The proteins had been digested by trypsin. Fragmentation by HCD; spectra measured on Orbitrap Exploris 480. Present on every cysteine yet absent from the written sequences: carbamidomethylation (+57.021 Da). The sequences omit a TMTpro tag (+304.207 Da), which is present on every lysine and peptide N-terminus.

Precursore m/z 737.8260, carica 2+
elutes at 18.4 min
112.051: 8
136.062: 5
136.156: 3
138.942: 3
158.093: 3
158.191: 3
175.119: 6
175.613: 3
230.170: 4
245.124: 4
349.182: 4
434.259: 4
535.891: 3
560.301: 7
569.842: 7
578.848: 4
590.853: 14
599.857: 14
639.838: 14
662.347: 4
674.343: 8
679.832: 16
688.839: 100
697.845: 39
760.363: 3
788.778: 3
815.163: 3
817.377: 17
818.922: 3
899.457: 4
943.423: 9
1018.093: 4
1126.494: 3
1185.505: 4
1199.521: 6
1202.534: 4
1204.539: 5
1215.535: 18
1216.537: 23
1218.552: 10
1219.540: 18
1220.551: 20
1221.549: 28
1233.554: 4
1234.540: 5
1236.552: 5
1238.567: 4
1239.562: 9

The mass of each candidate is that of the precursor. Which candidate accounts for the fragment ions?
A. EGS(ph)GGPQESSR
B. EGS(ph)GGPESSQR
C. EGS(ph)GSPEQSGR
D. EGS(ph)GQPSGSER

Option A: EGS(ph)GGPQESSR. Series b and y, matched ions: 6 for A, 4 for B, 4 for C and 4 for D.

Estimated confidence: 99%
Interpreted peaks:
y1-NH3 158.093
y1 175.119
y2-NH3 245.124
y3 349.182
b1 434.259
b3-H3PO4 560.301
b5-H3PO4 674.343
parent-H3PO4++ 688.839
y7 760.363
y8 817.377
b7-H3PO4 899.457
y10-H3PO4 943.423
b8 1126.494